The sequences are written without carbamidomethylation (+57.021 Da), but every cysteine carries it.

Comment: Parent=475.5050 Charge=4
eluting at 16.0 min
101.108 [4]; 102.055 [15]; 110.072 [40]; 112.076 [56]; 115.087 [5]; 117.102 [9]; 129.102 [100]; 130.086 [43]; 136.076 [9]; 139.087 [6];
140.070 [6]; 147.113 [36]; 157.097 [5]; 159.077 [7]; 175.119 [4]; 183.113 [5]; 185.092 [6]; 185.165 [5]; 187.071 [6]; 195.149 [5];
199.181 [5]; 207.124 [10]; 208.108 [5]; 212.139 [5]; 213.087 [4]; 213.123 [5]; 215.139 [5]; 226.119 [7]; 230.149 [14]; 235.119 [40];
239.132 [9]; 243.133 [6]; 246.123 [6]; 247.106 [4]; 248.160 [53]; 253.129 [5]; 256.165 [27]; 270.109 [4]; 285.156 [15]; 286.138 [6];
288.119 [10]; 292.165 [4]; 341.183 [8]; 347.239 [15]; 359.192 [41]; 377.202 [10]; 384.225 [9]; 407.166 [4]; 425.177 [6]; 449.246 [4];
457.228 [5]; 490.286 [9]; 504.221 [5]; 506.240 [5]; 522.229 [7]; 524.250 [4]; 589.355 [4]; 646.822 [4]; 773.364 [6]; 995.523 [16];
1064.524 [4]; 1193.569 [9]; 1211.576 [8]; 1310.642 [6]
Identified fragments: 147.113 [y1 +K], 248.160 [y2 +T], 377.202 [y3 +E], 490.286 [y4 +I], 589.355 [y5 +V], 256.165 [b2 +(+27.99)-VK], 384.225 [b3 +Q], 1310.642 [b11], 129.102 [y1-H2O], 130.086 [y1-NH3], 230.149 [y2-H2O], 359.192 [y3-H2O], 995.523 [y9-H2O], 646.822 [b11-H2O 2+], 270.109 [int TGE-H2O], 286.138 [int GEV], 288.119 [int TGE], 425.177 [int HTGE], 522.229 [int PHTGE], 101.108 [imm(K)], 102.055 [imm(E)], 110.072 [imm(H)], 136.076 [imm(Y)]
Rank 1: (+27.99)-VKQYKNPHTGEVIETK
Confidence in the match: 35%
Competing matches: VK(+27.99)QYKNPHTGEVIETK, 5%

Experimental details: Derived from Pseudomonas aeruginosa PAO1. Sample conditions: strain: MPAO1 mvaU-His; material: purified MvaU-His protein (gel band). Digested with trypsin. Instrument for these spectra: Q Exactive.